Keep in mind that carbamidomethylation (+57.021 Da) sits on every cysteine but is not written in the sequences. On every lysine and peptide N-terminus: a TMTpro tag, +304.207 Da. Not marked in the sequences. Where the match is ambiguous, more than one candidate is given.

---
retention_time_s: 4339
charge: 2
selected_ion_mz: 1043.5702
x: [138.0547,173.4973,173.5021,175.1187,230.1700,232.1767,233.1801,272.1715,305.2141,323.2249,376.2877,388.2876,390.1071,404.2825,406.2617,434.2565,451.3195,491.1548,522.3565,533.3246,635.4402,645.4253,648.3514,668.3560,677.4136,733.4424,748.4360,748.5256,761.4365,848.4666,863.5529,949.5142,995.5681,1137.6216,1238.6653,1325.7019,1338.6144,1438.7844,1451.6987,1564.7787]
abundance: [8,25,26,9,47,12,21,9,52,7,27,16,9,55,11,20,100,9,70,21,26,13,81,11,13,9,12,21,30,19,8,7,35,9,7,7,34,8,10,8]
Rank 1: VEDLSTCNDLIAK, probability 99%
Calculated mass: 2085.1273 Da | Mass error: -0.7 ppm | Backbone bonds with an ion: 11 of 12 | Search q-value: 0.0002 | From protein: Oxysterol-binding protein (Osbp, D4A9D8) | Position in protein: 216-228 | Neutral mass: 2085.126 Da | Residues whose order the peaks leave open: C7-N8
Fragment annotation: cleaved tag = 305.2141, a1 = 376.2877, CND internal = 390.1071, b1 = 404.2825, y1 = 451.3195, TCND internal = 491.1548, y2 = 522.3565, b2 = 533.3246, y3 = 635.4402, b3 = 648.3514, a4 = 733.4424, y4 = 748.5256, b4 = 761.4365, b5 = 848.4666, y5 = 863.5529, b6 = 949.5142, y7 = 1137.6216, y8 = 1238.6653, y9 = 1325.7019, b9 = 1338.6144, y10 = 1438.7844, b10 = 1451.6987, b11 = 1564.7787

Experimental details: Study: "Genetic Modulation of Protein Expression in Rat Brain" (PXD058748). The sample material stems from Rattus norvegicus. Experimental condition: material: whole brain. Enzymatic digestion was performed using trypsin. Spectra from Orbitrap Fusion, fragmentation method HCD.